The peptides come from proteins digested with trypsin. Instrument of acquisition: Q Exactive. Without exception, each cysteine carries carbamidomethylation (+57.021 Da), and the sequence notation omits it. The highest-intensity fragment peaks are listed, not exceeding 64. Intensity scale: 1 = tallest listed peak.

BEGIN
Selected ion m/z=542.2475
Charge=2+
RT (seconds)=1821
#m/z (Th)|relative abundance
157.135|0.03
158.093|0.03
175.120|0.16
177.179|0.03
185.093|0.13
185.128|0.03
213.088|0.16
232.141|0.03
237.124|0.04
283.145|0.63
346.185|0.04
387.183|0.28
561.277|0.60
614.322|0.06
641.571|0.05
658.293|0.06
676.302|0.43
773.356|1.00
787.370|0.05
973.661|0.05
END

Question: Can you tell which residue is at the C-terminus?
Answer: Arginine, i.e. R.

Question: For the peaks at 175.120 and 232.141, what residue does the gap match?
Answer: Gap of 57.021 observed, consistent with residue mass 57.021 for glycine (G).

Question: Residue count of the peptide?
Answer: A total of 9 residues.

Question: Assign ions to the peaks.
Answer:
  175.120 y1
  232.141 y2
  346.185 y3
  561.277 y5
  676.302 y6
  773.356 y7
  387.183 y7++
  158.093 y1-NH3
  658.293 y6-H2O
  283.145 a2
  185.093 PD-CO internal
  213.088 PD internal

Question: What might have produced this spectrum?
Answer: FYPDSQNGR
P(correct): 99%

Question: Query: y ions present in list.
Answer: y1, y2, y3, y5, y6 and y7.

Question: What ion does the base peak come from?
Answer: The peak at m/z 773.356 is y7: the last 7 residues (PDSQNGR), charge 1+.

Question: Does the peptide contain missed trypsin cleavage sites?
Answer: Zero.